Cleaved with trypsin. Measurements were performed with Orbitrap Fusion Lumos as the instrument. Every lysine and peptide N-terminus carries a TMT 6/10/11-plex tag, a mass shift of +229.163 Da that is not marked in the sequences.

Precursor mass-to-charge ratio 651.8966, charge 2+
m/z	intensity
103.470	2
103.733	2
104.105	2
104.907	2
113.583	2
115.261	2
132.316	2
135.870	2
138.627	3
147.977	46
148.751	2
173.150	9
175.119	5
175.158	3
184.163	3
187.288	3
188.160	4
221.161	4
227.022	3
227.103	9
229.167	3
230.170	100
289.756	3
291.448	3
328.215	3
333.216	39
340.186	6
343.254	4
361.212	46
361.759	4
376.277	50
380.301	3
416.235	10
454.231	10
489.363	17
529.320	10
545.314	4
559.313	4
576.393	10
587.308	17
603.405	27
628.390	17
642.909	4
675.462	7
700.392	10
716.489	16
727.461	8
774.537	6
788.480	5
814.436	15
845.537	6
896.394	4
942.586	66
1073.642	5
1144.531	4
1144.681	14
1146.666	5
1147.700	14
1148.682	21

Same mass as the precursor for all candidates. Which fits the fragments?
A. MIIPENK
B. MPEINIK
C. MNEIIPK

Selected: B, MPEINIK. Compare the matched b and y ions: 3 for A, 10 for B and 3 for C.

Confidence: very strong
What each peak is: 376.277 [y1 +K] | 489.363 [y2 +I] | 603.405 [y3 +N] | 716.489 [y4 +I] | 845.537 [y5 +E] | 942.586 [y6 +P] | 361.212 [b1 +M] | 587.308 [b3 +PE] | 700.392 [b4 +I] | 814.436 [b5 +N] | 333.216 [a1] | 559.313 [a3] | 227.103 [internal-PE] | 340.186 [internal-PEI] | 454.231 [internal-PEIN] | 230.170 [cleaved tag]